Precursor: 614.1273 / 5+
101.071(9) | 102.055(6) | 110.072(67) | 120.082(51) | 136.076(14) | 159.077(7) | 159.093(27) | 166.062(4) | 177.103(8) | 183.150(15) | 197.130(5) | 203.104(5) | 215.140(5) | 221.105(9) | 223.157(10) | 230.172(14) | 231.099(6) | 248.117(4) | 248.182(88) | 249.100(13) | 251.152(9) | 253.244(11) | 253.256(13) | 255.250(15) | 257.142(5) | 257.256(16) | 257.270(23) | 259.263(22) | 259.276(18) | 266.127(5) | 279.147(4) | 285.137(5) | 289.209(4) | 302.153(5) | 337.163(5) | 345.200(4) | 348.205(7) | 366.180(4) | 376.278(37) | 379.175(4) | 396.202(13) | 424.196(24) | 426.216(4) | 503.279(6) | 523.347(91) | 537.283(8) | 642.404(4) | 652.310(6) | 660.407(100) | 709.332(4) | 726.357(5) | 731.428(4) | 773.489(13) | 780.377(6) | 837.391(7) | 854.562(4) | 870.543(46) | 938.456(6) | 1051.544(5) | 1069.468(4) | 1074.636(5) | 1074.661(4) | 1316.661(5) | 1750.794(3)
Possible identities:
1. [TMT6plex]-SAQHIDGQYSWFTEIGFPIHFK[TMT6plex] (0.90)
Chemical formula: C140[13C]8H210N32[15N]2O37
Calculated monoisotopic mass: 3065.5805 Da
Matched intensity: 58%
Cleavages seen: 7 of 21
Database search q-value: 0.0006
Species: Mytilus galloprovincialis
Observed mass: 3065.600 Da
Explained peaks: {"imm(Q)": 101.07, "imm(E)": 102.06, "imm(H)": 110.07, "imm(F)": 120.08, "imm(Y)": 136.08, "imm(W)": 159.09, "int(TE-CO)": 203.10, "int(HI-CO)": 223.16, "intact tag": 230.17, "int(TE)": 231.10, "int(HI)": 251.15, "int(HF-CO)": 257.14, "int(QH)": 266.13, "int(HF)": 285.14, "a1": 289.21, "int(GFP)": 302.15, "int(AQH)": 337.16, "int(PIH)": 348.21, "int(HID)": 366.18, "y1": 376.28, "y2": 523.35, "y3": 660.41, "y4": 773.49, "y5": 870.54, "y7": 1074.64, "b10": 1316.66}

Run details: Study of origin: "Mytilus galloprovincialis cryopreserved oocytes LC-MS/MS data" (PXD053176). Species: Mytilus galloprovincialis. The sample: material: oocytes; multiplexed conditions: seawater control, DMSO 1.5 M, ethylene glycol 1.5 M, each cryoprotectant with flash freezing or monitored slow freezing; fraction: 8. Digestion: trypsin. MS used: LTQ Orbitrap Elite.